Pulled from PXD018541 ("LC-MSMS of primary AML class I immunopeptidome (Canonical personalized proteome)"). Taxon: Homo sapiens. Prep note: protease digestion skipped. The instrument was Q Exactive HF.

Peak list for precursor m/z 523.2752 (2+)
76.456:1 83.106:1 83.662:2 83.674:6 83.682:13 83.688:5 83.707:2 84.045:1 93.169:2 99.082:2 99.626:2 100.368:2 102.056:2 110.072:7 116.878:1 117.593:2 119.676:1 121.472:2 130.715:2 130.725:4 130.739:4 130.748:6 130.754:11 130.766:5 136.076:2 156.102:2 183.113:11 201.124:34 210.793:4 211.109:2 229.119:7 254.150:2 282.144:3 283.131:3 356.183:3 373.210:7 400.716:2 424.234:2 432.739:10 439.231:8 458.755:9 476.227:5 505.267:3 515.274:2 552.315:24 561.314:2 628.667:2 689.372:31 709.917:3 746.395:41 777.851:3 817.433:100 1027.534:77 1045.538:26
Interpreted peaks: 84.045 is imm. E-H2O | 102.056 is a1 | 110.072 is imm. H | 136.076 is imm. Y | 201.124 is a2 | 211.109 is b2-H2O | 229.119 is b2 | 282.144 is b3-H2O | 283.131 is y2 | 373.210 is b7-H2O++ | 432.739 is b8++ | 439.231 is y3 | 458.755 is y8++ | 476.227 is b5-H2O | 552.315 is y4 | 689.372 is y5 | 746.395 is y6 | 817.433 is y7 | 1045.538 is prec
Top hit: EVAGHLRTY
Estimated confidence: firm
Not ruled out: n/a
Molecular formula: C46H72N14O14
Explained intensity: 62%
Bonds covered: 8 of 8
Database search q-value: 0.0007
Protein's organism: Homo sapiens
Order not fixed by the main ion series: none